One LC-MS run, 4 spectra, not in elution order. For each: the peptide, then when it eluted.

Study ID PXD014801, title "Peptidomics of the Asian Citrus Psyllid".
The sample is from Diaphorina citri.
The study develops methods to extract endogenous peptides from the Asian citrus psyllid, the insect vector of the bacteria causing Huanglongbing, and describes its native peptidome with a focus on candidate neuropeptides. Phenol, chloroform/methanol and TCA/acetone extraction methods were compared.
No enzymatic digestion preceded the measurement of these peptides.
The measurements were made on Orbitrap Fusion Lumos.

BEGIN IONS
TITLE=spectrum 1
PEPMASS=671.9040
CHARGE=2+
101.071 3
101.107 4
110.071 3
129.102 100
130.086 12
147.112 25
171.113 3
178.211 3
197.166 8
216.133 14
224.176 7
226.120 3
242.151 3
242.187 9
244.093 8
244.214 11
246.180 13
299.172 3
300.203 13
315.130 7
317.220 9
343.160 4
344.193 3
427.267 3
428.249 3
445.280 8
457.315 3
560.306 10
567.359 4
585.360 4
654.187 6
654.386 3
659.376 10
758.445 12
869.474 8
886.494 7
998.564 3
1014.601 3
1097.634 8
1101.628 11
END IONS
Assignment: KLSKQVVDQAVK, probability 99%
Peak labels:
- imm(Q), 101.071
- a1, 101.107
- y1-H2O, 129.102
- y1-NH3, 130.086
- y1, 147.112
- internal AV, 171.113
- b2-H2O, 224.176
- b2, 242.187
- internal DQ, 244.093
- y2, 246.180
- internal QAV, 299.172
- internal DQA, 315.130
- y3, 317.220
- internal VDQ, 343.160
- internal SKQ, 344.193
- y4-H2O, 427.267
- y4-NH3, 428.249
- y4, 445.280
- b4, 457.315
- y5, 560.306
- b5-H2O, 567.359
- y6, 659.376
- y7, 758.445
- y8-NH3, 869.474
- y8, 886.494
- y9, 1014.601
- b10, 1097.634
- y10, 1101.628
Retention time: 19.7 min

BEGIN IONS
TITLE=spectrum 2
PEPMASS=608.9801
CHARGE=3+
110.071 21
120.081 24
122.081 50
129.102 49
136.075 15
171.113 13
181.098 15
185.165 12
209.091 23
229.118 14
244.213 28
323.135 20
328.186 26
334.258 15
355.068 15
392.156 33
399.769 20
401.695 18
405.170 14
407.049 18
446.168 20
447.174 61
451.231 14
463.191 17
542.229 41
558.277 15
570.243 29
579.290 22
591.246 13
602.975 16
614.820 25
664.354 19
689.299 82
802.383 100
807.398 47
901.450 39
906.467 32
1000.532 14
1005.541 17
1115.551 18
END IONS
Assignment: QPNSAVLDVVIFHRDD, probability 99%
Peak labels:
- imm(H), 110.071
- imm(F), 120.081
- internal AV, 171.113
- b2-NH3, 209.091
- internal LD, 229.118
- b3-NH3, 323.135
- internal VLD, 328.186
- y6^2, 401.695
- y3, 405.170
- y7^2, 451.231
- y4, 542.229
- y9^2, 558.277
- b6-H2O, 579.290
- precursor-H2O^3, 602.975
- y10^2, 614.820
- y11^2, 664.354
- y5, 689.299
- y6, 802.383
- b8-H2O, 807.398
- y7, 901.450
- b9-H2O, 906.467
- b10-H2O, 1005.541
- y9, 1115.551
Retention time: 42.6 min

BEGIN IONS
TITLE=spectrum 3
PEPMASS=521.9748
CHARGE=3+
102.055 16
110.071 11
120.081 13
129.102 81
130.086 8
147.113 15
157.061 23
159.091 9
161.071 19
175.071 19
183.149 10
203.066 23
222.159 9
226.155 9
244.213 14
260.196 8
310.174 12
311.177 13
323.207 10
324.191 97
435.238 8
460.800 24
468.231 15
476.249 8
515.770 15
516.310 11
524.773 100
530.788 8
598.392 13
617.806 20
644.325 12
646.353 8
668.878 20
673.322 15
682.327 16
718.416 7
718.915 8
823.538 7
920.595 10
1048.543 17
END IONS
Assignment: KVASEEPPKPAVALK, probability 99%
Peak labels:
- imm(E), 102.055
- y1-H2O, 129.102
- y1-NH3, 130.086
- y1, 147.113
- y2, 260.196
- y9^2, 460.800
- y10-H2O^2, 516.310
- y6, 598.392
- b6, 644.325
- y13^2, 668.878
- y14^2, 718.416
- y14^2+i, 718.915
- y8, 823.538
- y9, 920.595
Retention time: 23.9 min

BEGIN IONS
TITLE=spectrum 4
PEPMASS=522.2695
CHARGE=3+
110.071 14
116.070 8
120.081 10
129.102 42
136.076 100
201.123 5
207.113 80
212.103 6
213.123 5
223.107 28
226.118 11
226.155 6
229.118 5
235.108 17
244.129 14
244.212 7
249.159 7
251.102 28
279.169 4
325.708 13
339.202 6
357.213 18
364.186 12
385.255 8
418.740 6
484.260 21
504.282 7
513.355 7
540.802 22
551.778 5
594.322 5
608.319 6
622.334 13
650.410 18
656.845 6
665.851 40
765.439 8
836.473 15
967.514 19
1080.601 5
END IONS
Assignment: AYSYIMADHKRLP, probability 99%
Peak labels:
- imm(H), 110.071
- y1, 116.070
- imm(Y), 136.076
- a2, 207.113
- internal YS-CO, 223.107
- b2, 235.108
- internal YS, 251.102
- y5^2, 325.708
- internal SYI, 364.186
- y3, 385.255
- y7^2, 418.740
- y8^2, 484.260
- y4, 513.355
- y9^2, 540.802
- y10^2, 622.334
- y5, 650.410
- y11-H2O^2, 656.845
- y11^2, 665.851
- y6, 765.439
- y7, 836.473
- y8, 967.514
- y9, 1080.601
Retention time: 25.7 min